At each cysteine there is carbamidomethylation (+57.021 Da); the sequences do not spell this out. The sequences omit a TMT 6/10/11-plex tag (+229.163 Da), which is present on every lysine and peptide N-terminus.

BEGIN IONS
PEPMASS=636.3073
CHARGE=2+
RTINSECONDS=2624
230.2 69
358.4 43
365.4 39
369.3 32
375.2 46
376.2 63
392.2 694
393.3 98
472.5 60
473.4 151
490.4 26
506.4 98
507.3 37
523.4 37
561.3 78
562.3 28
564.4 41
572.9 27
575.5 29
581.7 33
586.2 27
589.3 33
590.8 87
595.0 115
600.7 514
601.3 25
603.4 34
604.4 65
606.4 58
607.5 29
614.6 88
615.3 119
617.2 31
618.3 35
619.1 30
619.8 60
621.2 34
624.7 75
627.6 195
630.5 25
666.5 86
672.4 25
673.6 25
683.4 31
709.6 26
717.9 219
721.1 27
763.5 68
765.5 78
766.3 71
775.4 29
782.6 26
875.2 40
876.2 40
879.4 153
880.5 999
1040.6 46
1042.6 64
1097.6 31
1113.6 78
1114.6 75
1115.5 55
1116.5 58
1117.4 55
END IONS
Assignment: YLCVDCGR [0.99]
Mods: only the fixed ones | Calculated monoisotopic mass: 1270.6001 Da | Error: -0.1 ppm | Bond coverage: 7 of 7 | Species: Homo sapiens | Neutral mass: 1270.600 Da
Fragment ions: 365.4 a(1), 375.2 y(3)-NH3, 392.2 y(3), 393.3 b(1), 506.4 b(2), 589.3 y(5)-NH3, 606.4 y(5), 607.5 y(5) iso1, 627.6 parent-H2O²⁺, 666.5 b(3), 765.5 b(4), 879.4 y(7), 880.5 b(5), 1040.6 b(6), 1097.6 b(7)

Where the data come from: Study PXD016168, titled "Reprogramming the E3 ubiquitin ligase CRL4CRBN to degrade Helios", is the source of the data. Species of origin: Homo sapiens. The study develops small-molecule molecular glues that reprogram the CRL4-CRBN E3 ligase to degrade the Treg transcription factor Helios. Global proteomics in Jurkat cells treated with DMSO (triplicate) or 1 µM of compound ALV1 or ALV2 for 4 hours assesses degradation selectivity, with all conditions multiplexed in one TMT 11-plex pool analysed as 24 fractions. Conditions of this sample: run type: fraction series; strain: Jurkat; material: cells; health: T-cell acute lymphoblastic leukemia cell line; time: 4 hours; tmt channels: vehicle (DMSO) x3, ALV1 1 µM, ALV2 1 µM; fraction: 12. Proteolysis: trypsin. The peptide ions were fragmented by CID; the mass spectrometer was Orbitrap Fusion Lumos. MS2 resolution: low (0.5 m/z tolerance).